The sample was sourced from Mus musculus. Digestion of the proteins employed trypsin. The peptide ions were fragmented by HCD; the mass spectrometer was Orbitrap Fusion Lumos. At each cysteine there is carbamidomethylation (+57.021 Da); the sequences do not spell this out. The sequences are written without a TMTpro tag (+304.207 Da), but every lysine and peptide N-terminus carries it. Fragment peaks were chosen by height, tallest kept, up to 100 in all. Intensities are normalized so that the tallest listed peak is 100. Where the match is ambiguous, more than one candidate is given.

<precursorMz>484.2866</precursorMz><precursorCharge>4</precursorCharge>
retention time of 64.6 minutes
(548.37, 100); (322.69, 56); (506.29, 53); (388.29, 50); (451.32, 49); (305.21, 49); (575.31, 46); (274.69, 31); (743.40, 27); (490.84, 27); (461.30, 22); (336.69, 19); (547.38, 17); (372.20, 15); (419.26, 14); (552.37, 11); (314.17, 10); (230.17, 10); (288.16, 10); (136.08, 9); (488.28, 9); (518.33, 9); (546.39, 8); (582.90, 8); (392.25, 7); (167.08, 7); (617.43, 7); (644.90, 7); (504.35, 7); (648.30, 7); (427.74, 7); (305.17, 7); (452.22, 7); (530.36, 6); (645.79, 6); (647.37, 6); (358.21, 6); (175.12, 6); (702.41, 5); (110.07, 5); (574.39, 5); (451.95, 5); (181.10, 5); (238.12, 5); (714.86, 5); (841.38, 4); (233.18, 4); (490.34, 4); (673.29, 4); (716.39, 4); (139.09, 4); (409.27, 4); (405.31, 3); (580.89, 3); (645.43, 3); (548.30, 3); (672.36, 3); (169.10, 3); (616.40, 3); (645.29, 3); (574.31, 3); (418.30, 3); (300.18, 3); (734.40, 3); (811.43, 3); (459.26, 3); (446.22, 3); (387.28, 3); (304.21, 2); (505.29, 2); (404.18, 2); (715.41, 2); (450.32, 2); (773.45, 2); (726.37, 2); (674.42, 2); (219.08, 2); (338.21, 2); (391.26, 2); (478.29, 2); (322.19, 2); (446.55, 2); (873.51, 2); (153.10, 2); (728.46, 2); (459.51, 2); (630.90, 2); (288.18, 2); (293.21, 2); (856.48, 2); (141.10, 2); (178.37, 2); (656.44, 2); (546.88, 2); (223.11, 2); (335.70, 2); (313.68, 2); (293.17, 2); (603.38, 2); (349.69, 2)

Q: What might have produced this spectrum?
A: SNS(+79.97)PALKPK
Est. probability: 0.99

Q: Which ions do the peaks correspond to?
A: 141.10: internal PA-CO, 169.10: internal PA, 274.69: y2++, 305.21: tag ion, 392.25: b1, 451.32: y1, 478.29: a2, 488.28: b2-H2O, 490.84: y3++, 506.29: b2, 530.36: y2-H2O, 546.39: internal LK, 547.38: y4++, 548.37: y2, 574.39: y5-NH3++, 575.31: b3-H3PO4, 582.90: y5++, 617.43: internal ALK, 644.90: b7-H3PO4++, 645.29: a3, 672.36: b4-H3PO4, 673.29: b3, 743.40: b5-H3PO4, 841.38: b5, 856.48: b6-H3PO4

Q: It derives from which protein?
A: Uncharacterized protein C6orf132 homolog (Q91Z58), residues 431 to 439.

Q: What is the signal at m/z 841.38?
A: m/z 841.38 is due to b5, that is, the first 5 residues (SNSPA), charge 1+.

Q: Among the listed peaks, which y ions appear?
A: y1, y2, y3, y4 and y5.

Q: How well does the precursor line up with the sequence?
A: Calculated m/z: 484.2878; error: -2.4 ppm.